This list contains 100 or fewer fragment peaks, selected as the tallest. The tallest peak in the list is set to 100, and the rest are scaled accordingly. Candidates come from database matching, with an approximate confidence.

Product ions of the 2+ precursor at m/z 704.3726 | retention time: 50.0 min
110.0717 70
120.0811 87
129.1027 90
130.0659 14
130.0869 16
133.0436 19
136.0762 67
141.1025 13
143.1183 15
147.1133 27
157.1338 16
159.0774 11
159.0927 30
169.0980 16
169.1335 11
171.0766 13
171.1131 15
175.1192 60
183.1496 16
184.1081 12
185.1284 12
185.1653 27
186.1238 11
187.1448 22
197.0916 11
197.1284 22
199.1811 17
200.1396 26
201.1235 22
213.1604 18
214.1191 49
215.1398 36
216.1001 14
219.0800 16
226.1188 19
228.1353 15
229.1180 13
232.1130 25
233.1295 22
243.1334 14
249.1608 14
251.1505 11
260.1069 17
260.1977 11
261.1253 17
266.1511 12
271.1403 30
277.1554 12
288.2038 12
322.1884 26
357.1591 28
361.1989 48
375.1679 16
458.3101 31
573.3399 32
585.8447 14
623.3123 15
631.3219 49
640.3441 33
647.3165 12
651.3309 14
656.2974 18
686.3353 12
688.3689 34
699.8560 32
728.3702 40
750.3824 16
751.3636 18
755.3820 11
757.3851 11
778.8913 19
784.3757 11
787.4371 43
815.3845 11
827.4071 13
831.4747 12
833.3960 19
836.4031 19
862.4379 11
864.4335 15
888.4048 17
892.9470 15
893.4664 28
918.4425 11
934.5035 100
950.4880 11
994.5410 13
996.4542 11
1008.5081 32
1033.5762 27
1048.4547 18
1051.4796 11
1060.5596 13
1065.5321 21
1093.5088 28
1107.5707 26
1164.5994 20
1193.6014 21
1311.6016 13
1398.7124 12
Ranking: {"LTC(cam)VFVDN(deam)GLLR": "99%"}
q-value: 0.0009; Precursor neutral mass: 1406.731 Da
Fragment ions: 120.0811 -> imm F; 133.0436 -> imm C(cam); 175.1192 -> y1; 187.1448 -> a2; 197.1284 -> b2-H2O; 215.1398 -> b2; 288.2038 -> y2; 357.1591 -> b3-H2O; 375.1679 -> b3; 458.3101 -> y4; 573.3399 -> y5; 688.3689 -> y6; 787.4371 -> y7; 934.5035 -> y8; 1033.5762 -> y9; 1193.6014 -> y10

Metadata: The proteins underwent trypsin digestion. Acquisition: HCD on Orbitrap Fusion Lumos.